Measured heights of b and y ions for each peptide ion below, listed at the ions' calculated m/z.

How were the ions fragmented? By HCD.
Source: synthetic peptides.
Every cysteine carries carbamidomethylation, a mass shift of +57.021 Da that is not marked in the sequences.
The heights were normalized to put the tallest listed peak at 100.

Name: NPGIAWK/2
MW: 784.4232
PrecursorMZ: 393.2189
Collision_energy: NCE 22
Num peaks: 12
147.1128 6 y1
212.1030 10 b2
269.1244 2 b3
333.1921 5 y2
336.1974 100 y6^2+
382.2085 2 b4
404.2292 15 y3
453.2456 2 b5
517.3133 8 y4
574.3348 27 y5
639.3250 2 b6
671.3875 8 y6

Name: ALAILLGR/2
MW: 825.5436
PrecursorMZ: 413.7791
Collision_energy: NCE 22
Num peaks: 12
185.1284 49 b2
232.1404 8 y2
256.1656 29 b3
286.2000 3 y5^2+
321.7185 4 y6^2+
345.2245 18 y3
369.2496 12 b4
378.2605 3 y7^2+
458.3085 49 y4
482.3337 5 b5
571.3926 35 y5
642.4297 100 y6

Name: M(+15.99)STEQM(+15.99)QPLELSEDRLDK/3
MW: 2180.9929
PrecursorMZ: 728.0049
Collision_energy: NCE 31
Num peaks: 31
147.1128 35 y1
235.0747 67 b2
262.1397 14 y2
266.1661 4 y4^2+
336.1224 8 b3
375.2238 4 y3
388.2009 2 y6^2+
431.7169 14 y7^2+
465.1650 10 b4
488.2589 16 y8^2+
531.3250 29 y4
552.7802 10 y9^2+
593.2236 20 b5
609.3223 6 y10^2+
646.3519 27 y5
657.8486 82 y11^2+
721.8779 8 y12^2+
740.2590 14 b6
775.3945 27 y6
795.3956 24 y13^2+
859.4249 12 y14^2+
862.4265 100 y7
868.3175 29 b7
923.9462 12 y15^2+
974.4700 20 y16^2+
975.5106 80 y8
1017.9860 8 y17^2+
1104.5531 71 y9
1217.6372 20 y10
1314.6899 88 y11
1442.7485 8 y12

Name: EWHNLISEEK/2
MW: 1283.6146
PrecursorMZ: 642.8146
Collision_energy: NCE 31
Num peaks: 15
147.1128 36 y1
276.1554 32 y2
397.2032 5 b6^2+
405.1980 6 y3
453.1881 26 b3
485.2536 100 y8^2+
492.2300 45 y4
567.2310 9 b4
578.2933 20 y9^2+
605.3141 24 y5
680.3151 18 b5
718.3981 26 y6
832.4411 69 y7
969.5000 45 y8
1138.5164 5 b9

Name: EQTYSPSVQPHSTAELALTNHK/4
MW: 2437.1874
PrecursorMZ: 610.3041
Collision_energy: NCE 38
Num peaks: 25
147.1128 20 y1
250.1348 4 y4^2+
258.1085 48 b2
266.1607 44 y7^3+
284.1717 67 y2
306.6768 12 y5^2+
342.1954 9 y6^2+
359.1561 17 b3
398.2146 43 y3
499.2623 100 y4
610.6550 8 y17^3+
612.3464 80 y5
661.3466 29 y12^2+
683.3835 87 y6
709.8730 49 y13^2+
796.4676 33 y7
823.4365 7 y15^2+
866.9525 20 y16^2+
915.4789 12 y17^2+
925.5101 16 y8
958.9949 8 y18^2+
996.5472 17 y9
1097.5950 20 y10
1184.6270 37 y11
1418.7386 29 y13